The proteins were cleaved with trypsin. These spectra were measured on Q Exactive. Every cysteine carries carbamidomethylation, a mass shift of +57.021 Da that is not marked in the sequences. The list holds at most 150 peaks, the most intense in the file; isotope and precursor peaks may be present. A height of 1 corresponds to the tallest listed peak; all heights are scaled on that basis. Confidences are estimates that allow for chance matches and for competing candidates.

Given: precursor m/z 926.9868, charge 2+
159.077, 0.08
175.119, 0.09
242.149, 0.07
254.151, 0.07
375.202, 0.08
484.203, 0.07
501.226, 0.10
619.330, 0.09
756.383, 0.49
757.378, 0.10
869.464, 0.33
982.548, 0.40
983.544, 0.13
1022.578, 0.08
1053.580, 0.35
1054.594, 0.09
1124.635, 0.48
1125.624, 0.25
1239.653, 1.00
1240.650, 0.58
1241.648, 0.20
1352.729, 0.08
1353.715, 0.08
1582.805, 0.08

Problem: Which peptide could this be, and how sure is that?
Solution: ASIDNIDAALIHMLAER (99%)

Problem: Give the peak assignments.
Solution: y11 at 1239.653; y11 13C at 1240.650; y6 at 756.383; y10 at 1124.635; y8 at 982.548; y9 at 1053.580; y7 at 869.464; y11 13C2 at 1241.648; y8 13C at 983.544; b5 at 501.226; y5 at 619.330; y1 at 175.119; y12 at 1352.729; y3 at 375.202; b2 at 159.077; b5-NH3 at 484.203; b3-H2O at 254.151

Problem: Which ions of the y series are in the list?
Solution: y1, y3, y5, y6, y7, y8, y9, y10, y11 and y12.